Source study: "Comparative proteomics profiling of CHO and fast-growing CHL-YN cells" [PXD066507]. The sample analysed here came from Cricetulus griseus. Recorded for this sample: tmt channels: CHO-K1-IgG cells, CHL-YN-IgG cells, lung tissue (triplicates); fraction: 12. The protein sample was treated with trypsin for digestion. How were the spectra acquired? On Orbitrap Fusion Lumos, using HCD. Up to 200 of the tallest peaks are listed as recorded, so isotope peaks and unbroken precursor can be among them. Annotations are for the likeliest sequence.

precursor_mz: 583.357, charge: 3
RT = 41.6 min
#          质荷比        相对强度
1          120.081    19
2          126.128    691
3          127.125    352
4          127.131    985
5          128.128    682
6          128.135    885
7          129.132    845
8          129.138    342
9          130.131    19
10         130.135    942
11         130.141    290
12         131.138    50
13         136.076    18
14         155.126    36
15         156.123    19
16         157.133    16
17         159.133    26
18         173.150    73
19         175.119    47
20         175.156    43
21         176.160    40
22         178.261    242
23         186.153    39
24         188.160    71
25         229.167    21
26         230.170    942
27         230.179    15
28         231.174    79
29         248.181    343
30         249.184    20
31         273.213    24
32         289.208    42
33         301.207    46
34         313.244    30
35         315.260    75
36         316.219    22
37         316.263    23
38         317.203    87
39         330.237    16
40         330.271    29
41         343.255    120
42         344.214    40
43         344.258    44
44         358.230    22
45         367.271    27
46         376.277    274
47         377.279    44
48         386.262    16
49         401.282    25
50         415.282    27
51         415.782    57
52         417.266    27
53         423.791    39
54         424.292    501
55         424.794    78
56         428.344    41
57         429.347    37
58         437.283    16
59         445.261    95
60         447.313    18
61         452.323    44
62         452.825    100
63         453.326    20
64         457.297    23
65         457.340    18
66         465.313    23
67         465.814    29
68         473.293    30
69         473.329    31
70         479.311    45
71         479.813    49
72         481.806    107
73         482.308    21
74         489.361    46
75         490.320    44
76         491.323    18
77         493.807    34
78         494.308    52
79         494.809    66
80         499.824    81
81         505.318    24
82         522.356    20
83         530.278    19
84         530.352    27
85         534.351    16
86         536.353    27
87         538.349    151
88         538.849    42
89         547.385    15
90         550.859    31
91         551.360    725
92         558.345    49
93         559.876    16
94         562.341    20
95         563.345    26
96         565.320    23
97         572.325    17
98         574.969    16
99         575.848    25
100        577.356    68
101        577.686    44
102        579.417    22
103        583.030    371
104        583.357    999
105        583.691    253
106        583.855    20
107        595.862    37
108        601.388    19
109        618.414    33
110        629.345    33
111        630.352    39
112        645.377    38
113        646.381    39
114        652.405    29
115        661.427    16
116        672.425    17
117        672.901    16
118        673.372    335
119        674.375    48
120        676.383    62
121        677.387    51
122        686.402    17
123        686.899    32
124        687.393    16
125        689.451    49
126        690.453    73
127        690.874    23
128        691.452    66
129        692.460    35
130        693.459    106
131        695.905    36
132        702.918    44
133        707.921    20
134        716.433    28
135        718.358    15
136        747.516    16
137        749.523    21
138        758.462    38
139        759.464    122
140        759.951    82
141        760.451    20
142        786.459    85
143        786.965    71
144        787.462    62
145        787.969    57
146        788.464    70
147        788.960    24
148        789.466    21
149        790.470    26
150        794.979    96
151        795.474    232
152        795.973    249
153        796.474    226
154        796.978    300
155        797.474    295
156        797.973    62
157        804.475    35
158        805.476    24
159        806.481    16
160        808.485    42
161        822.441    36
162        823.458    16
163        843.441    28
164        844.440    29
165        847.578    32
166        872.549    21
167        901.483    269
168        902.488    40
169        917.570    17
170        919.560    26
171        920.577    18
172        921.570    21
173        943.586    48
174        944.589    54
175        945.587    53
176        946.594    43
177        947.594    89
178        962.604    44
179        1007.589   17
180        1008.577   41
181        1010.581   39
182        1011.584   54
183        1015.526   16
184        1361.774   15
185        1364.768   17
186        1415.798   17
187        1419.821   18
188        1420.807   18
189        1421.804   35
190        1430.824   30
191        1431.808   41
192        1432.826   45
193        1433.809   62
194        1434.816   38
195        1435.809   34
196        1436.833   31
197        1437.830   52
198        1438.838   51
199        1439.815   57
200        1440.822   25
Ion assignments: 376.277 (y1 +K[+229.1629]) | 367.271 (y2^2 +K[+229.1629]) | 847.578 (y3 +N) | 424.292 (y3^2) | 962.604 (y4 +N[+0.9840]) | 481.806 (y4^2) | 538.349 (y5^2 +I) | 595.862 (y6^2 +D) | 652.405 (y7^2 +L) | 716.433 (y8^2 +Q) | 317.203 (b1 +[+229.1629]-S) | 445.261 (b2 +Q) | 558.345 (b3 +L) | 673.372 (b4 +D) | 786.459 (b5 +I) | 901.483 (b6 +N[+0.9840]) | 1015.526 (b7 +N) | 686.899 (b8^2 +K[+229.1629]) | 415.782 (y3-NH3^2) | 944.589 (y4-H2O) | 473.293 (y4-NH3^2) | 707.921 (y8-NH3^2) | 289.208 (a1) | 417.266 (a2) | 530.352 (a3) | 645.377 (a4) | 758.462 (a5) | 577.356 (p-H2O^3) | 583.357 (p^3) | 230.170 (intact tag) | 126.128 (reporter) | 127.125 (reporter) | 127.131 (reporter) | 128.128 (reporter) | 128.135 (reporter) | 129.132 (reporter) | 129.138 (reporter) | 130.131 (reporter) | 130.135 (reporter) | 130.141 (reporter) | 131.138 (reporter) | 231.174 (intact tag M+1) | 377.279 (y1 M+1) | 424.794 (y3^2 M+1) | 482.308 (y4^2 M+1) | 538.849 (y5^2 M+1) | 577.686 (p-H2O^3 M+1) | 583.691 (p^3 M+1) | 674.375 (b4 M+1) | 787.462 (b5 M+1) | 902.488 (b6 M+1) | 945.587 (y4-H2O M+1) | 946.594 (y4-H2O M+2)
Top candidate: [+229.1629]-SQLDIN[+0.9840]NK[+229.1629]K[+229.1629] 0.99
Modifications: a TMT 6/10/11-plex tag on the N-terminus, deamidation on N6, a TMT 6/10/11-plex tag on K8 and a TMT 6/10/11-plex tag on K9; Share of listed intensity explained: 59%; Bond coverage: 8 of 8; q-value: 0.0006; Order not fixed by the main ion series: none